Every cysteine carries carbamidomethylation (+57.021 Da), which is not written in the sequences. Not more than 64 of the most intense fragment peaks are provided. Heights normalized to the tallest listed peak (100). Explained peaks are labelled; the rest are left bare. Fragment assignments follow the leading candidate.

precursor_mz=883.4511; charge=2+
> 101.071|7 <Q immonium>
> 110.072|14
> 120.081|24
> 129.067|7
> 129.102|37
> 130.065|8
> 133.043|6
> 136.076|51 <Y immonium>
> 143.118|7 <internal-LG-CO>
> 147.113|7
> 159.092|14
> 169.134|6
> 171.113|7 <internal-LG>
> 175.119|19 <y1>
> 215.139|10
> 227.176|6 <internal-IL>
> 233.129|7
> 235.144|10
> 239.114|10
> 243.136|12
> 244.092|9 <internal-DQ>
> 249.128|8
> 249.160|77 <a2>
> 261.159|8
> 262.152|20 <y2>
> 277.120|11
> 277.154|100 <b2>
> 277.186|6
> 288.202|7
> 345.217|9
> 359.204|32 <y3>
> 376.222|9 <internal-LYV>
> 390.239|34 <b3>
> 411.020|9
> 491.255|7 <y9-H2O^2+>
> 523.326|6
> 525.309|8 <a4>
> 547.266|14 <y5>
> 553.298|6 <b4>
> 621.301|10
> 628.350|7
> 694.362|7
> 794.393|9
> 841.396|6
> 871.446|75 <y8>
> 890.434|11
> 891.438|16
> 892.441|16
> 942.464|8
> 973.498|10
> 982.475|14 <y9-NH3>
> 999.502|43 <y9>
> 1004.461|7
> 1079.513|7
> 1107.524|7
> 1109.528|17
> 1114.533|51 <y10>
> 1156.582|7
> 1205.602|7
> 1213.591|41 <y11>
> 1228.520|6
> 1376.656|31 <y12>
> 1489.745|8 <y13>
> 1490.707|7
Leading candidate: YILYVDQPNLGMPSR
Posterior probability: 99%
Modified residues: none
Molecular formula: C80H124N20O23S
Error: +0.4 ppm
Intensity explained: 63%
Cleavages seen: 10 of 14
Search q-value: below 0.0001
From protein: Peptidase M13 N-terminal domain-containing protein (DPMN_123259, A0A9D4JR43)
Residues: 229-243
Residues whose order the peaks leave open: Y1-I2, P8-L10, G11-M12

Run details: The sample is from Dreissena rostriformis bugensis. Digest: trypsin. Instrument of acquisition: Q Exactive HF-X.